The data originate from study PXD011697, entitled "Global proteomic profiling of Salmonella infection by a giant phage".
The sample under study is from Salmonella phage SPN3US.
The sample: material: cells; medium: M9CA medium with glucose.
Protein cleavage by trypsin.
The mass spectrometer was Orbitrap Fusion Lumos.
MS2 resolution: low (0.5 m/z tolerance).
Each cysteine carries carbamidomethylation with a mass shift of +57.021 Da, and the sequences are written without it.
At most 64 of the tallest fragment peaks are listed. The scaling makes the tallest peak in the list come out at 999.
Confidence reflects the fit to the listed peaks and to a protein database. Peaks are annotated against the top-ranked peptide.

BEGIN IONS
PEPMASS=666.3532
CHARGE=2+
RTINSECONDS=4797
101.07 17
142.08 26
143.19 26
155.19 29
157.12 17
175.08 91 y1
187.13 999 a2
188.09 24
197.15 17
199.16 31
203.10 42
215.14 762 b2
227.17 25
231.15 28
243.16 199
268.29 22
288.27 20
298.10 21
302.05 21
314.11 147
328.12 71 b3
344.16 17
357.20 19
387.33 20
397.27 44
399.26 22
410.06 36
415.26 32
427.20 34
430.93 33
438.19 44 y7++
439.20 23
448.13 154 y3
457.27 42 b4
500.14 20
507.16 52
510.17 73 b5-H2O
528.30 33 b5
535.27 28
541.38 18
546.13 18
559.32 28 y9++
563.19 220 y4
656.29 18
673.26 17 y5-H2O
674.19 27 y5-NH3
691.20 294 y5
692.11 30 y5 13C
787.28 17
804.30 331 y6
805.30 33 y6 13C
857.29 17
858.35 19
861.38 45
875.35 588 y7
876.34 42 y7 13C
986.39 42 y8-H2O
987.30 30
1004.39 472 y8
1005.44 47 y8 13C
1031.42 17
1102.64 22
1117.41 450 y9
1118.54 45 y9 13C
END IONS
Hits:
1. TIIEALQDCLR (99%)
Molecular formula: C56H98N16O19S
Calculated monoisotopic mass: 1330.6915 Da
Precursor error: +0.3 ppm
Share of listed intensity explained: 79%
Bond coverage: 8 of 10
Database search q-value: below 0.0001
Protein's organism: Salmonella phage
Residues whose order the peaks leave open: T1-I2, C9-L10